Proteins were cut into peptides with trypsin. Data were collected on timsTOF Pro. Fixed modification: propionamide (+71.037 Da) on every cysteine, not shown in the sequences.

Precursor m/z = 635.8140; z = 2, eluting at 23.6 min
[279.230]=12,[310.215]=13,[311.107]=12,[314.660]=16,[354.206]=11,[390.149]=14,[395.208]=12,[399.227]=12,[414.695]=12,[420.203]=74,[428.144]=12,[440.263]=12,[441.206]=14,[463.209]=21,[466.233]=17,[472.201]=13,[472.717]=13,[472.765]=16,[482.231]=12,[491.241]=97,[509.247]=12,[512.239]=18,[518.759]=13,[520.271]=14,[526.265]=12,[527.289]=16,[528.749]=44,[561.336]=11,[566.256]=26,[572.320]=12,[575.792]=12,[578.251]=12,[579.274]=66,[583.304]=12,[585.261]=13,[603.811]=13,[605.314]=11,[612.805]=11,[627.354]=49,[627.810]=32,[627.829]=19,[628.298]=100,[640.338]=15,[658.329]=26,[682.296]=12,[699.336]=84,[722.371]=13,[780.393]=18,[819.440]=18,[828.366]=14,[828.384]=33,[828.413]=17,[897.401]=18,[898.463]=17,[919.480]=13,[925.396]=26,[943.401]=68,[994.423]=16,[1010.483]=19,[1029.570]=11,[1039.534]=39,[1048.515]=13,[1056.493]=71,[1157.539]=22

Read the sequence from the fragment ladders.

Precursor record: m/z 635.8140 | charge 2+ | neutral mass 1269.613 Da.

From the C-terminus, the y series, with water plus one proton (19.018) as its origin:
y? 420.203: +401.185 = residues left unassigned
y? 491.241: +71.038 = A
y? 628.298: +137.057 = H
y? 699.336: +71.038 = A
y? 828.384: +129.048 = E
y? 943.401: +115.017 = a mass that would fit D
y? 1056.493: +113.092 = L/I
y? 1157.539: +101.046 = T
From: last y ion; to: whole peptide (MH+); difference: 113.08 = L/I

What the steps support is LTL{115.017}EAHA{401.185}; they leave the rest open. Leu and Ile weigh the same, so both are written L.

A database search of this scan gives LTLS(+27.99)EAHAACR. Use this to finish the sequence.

115.017 Da is S(+27.99), whose residues add up to 115.027.
401.185 Da is AC(+71.04)R, whose residues add up to 401.185.
Peptide mass: 1269.614 Da (calculated).

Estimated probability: 0.90
Fragment assignments: {"628.298": "y5", "491.241": "y4", "699.336": "y6", "420.203": "y3", "1056.493": "y9", "943.401": "y8", "579.274": "y10^2+", "528.749": "y9^2+", "828.384": "y7", "925.396": "y8-H2O", "1157.539": "y10", "780.393": "b7", "472.201": "y8^2+", "310.215": "b3-H2O", "414.695": "y7^2+"}